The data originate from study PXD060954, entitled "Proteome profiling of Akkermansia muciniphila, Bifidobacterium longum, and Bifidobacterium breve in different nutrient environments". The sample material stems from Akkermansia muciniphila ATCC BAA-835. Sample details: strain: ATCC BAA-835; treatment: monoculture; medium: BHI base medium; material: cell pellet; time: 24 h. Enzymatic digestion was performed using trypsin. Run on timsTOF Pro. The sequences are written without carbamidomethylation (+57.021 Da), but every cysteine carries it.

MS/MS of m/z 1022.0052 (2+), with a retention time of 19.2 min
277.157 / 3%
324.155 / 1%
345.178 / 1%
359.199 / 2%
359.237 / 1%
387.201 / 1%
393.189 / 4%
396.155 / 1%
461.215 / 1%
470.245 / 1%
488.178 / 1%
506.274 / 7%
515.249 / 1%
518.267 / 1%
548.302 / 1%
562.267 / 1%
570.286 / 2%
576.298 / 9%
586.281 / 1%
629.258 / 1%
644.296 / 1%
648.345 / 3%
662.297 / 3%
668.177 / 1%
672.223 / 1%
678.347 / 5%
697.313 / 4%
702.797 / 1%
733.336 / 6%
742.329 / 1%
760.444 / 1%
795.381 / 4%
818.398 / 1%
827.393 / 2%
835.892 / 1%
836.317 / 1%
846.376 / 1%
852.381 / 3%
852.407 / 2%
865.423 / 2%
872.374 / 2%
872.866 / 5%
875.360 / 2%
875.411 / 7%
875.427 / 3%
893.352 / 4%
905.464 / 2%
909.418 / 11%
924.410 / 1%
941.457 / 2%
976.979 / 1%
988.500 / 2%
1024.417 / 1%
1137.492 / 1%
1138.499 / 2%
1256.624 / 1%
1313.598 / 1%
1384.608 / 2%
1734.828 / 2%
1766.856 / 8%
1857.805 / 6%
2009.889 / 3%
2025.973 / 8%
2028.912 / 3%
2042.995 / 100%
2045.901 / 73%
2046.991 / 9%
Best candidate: YLLGETYTNLGNTDEAIR, probability 0.85
Modified residues: none
Bonds covered: 8 of 17
Protein: Tetratricopeptide TPR_2 repeat protein (Amuc_0544, B2UP12)
Organism: Akkermansia muciniphila
Precursor neutral mass: 2041.996 Da
Order not shown by the fragments: Y1-L2, G4-E5, T6-T8, N12-E15, A16-R18
Marked peaks:
ion	m/z
b2	277.157
y3	359.237
a5	548.302
b5	576.298
y5-NH3	586.281
y7	818.398
y15++	827.393
y16-NH3++	875.411
y8	875.427
b8	941.457
y9	988.500
y16	1766.856
parent	2042.995